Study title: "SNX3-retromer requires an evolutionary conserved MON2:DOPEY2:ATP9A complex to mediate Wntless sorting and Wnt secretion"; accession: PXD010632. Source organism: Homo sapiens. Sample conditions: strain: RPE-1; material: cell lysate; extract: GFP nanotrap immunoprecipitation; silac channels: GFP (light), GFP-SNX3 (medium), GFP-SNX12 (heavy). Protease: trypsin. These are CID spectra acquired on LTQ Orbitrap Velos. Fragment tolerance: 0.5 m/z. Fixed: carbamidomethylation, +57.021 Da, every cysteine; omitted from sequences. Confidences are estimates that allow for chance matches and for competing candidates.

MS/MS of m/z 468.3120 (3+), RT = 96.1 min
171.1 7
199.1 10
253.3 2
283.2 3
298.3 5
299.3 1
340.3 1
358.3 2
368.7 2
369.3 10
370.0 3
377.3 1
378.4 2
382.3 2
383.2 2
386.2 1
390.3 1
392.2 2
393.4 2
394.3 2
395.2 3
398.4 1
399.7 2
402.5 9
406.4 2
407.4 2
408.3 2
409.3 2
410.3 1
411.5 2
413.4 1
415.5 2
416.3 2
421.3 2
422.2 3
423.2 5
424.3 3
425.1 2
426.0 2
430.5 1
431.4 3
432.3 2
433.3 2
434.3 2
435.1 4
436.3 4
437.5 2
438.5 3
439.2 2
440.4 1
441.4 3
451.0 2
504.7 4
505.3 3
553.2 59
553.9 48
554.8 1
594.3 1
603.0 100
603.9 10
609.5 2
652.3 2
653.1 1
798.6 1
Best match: VVVPPLPGK(+4)AFLR(+6)
Est. probability: 0.99
Error: +2.6 ppm | Share of listed intensity explained: 55% | Backbone bonds with an ion: 4 of 12 | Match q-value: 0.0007
Labelled peaks:
171.1 7 a2
199.1 10 b2
253.3 2 ?
283.2 3 ?
298.3 5 b3
299.3 1 ?
340.3 1 ?
358.3 2 ?
368.7 2 ?
369.3 10 y10+++
370.0 3 ?
377.3 1 ?
378.4 2 ?
382.3 2 ?
383.2 2 ?
386.2 1 ?
390.3 1 ?
392.2 2 ?
393.4 2 ?
394.3 2 ?
395.2 3 b4
398.4 1 ?
399.7 2 ?
402.5 9 y11+++
406.4 2 ?
407.4 2 ?
408.3 2 ?
409.3 2 ?
410.3 1 ?
411.5 2 ?
413.4 1 ?
415.5 2 ?
416.3 2 ?
421.3 2 ?
422.2 3 ?
423.2 5 ?
424.3 3 ?
425.1 2 ?
426.0 2 ?
430.5 1 ?
431.4 3 ?
432.3 2 ?
433.3 2 ?
434.3 2 ?
435.1 4 ?
436.3 4 ?
437.5 2 ?
438.5 3 ?
439.2 2 ?
440.4 1 ?
441.4 3 y3
451.0 2 ?
504.7 4 ?
505.3 3 ?
553.2 59 y10++
553.9 48 ?
554.8 1 ?
594.3 1 ?
603.0 100 y11++
603.9 10 ?
609.5 2 ?
652.3 2 ?
653.1 1 ?
798.6 1 ?